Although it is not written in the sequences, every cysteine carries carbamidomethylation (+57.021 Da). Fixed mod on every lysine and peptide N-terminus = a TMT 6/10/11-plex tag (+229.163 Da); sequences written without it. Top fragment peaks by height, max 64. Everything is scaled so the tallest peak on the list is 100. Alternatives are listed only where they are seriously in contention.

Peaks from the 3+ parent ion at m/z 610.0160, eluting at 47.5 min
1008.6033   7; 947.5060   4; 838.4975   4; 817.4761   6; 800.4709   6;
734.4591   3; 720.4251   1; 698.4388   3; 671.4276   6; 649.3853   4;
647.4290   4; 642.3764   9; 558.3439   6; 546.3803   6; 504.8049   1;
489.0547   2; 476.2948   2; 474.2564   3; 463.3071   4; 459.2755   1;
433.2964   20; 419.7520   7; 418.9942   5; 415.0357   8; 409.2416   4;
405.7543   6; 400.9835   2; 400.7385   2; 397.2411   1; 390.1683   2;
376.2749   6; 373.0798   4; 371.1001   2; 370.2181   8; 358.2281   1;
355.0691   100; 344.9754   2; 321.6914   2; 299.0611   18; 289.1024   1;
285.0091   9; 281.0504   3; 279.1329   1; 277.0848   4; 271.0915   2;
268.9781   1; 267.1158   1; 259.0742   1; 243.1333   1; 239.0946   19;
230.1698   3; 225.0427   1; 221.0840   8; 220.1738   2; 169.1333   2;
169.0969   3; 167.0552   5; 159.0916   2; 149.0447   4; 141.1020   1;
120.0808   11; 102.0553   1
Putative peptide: QTVLEM(+15.99)FSTLGK
Confidence: 0.99
Could also be: n/a
Modified residues: oxidation on M6
Bond coverage: 11 of 11
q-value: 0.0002
Source protein: Pyrroline-5-carboxylate reductase (proC, A0A6P1ZEE9)
Position in protein: 143-154
Measured neutral mass: 1827.026 Da
Stretches of unproven order: none
Matched peaks: 102.0553 imm. E, 120.0808 imm. F, 230.1698 whole tag, 358.2281 b1, 376.2749 y1, 433.2964 y2, 459.2755 b2, 546.3803 y3, 558.3439 b3, 647.4290 y4, 671.4276 b4, 734.4591 y5, 800.4709 b5, 947.5060 b6

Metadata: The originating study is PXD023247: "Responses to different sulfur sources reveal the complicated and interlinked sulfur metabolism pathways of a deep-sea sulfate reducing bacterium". Source organism: Oceanidesulfovibrio marinus. Experimental condition: run type: fraction series; strain: CS1; material: cells. The protease used was trypsin. Fragmentation by HCD; spectra measured on Q Exactive Plus.